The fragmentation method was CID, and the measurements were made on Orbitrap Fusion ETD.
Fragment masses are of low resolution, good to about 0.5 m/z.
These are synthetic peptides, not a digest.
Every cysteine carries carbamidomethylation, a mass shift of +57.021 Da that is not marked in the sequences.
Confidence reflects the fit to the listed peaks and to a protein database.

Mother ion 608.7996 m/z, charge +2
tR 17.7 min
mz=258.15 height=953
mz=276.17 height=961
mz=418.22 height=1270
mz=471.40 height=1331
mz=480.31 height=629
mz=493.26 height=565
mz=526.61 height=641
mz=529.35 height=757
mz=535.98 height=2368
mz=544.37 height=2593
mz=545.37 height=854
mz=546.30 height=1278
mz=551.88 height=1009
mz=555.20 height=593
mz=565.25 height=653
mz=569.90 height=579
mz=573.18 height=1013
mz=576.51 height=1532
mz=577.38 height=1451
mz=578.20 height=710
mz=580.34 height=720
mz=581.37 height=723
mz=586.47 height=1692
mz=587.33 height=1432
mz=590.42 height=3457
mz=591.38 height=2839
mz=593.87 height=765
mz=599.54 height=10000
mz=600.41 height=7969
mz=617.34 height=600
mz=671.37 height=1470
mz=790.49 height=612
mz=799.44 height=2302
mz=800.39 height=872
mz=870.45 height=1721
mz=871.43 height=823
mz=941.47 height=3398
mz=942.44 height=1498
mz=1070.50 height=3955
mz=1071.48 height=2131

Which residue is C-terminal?
Q (glutamine).

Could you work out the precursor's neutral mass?
First m/z − 1.00728, then × 2: 1215.585 Da.

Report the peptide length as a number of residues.
12 residues long.

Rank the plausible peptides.
RSGDLAAQAAEQ, confident

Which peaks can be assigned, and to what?
y2 (276.17); y4 (418.22); y5 (546.30); y6 (617.34); b5 (529.35); b7 (671.37); b8 (799.44); b9 (870.45); b10 (941.47); b10++ (471.40); b11 (1070.50); b11++ (535.98); y2-H2O (258.15); precursor-H2O++ (599.54); b8 M+1 (800.39); b9 M+1 (871.43); b10 M+1 (942.44); b11 M+1 (1071.48)

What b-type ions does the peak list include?
b5, b7, b8, b9, b10 and b11.

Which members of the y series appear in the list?
y2, y4, y5 and y6.